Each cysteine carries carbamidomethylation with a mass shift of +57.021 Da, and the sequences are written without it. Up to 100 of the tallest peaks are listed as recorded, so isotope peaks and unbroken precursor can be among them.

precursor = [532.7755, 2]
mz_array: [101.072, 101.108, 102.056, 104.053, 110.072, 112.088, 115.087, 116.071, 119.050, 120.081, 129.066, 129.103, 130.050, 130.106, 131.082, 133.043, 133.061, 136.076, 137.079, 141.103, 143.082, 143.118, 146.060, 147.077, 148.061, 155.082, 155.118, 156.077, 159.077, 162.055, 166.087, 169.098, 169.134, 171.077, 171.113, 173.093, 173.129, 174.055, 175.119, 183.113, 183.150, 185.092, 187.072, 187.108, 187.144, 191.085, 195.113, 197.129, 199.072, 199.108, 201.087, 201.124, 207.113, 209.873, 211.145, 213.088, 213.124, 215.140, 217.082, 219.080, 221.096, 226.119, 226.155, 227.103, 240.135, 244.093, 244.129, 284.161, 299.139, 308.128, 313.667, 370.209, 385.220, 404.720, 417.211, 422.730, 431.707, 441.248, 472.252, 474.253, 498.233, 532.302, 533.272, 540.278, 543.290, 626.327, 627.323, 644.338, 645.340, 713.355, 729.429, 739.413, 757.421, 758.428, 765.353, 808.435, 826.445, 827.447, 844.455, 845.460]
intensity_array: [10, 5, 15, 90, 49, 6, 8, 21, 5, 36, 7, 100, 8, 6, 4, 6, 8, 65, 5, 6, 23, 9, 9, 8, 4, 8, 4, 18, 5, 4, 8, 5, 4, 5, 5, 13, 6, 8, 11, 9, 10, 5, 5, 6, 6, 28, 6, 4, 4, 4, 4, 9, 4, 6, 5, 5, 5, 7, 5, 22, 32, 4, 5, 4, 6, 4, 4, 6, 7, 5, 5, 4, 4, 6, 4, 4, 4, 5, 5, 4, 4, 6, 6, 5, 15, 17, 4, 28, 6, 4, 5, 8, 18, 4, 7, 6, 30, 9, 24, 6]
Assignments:
y2	221.096
y3	308.128
b5	385.220
b6	472.252
b7	543.290
b8	644.338
b9	757.421
b10	844.455
b10(2+)	422.730
b2-NH3	183.113
b3-NH3	240.135
b8-H2O	626.327
b8-H2O(2+)	313.667
b9-H2O	739.413
b9-H2O(2+)	370.209
b10-H2O	826.445
a1	101.108
a9	729.429
M immonium	104.053
b8 M+1	645.340
b9 M+1	758.428
b10-H2O M+1	827.447
b10 M+1	845.460
What it could be:
1. KAGAGSATLSMA | confident, 99%
PTMs: none
Calculated mass: 1063.5332 Da
Cleavages seen: 6 of 11
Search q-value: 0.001
Termini: one end was not made by the enzyme
Residues the ladder does not order: K1-G5, M11-A12

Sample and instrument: The material is from Macrostomum lignano. Sample conditions: strain: DV1; material: tail tissue; extract: deglycosylated. Digestion protease: Lys-N. Acquisition: HCD on Q Exactive.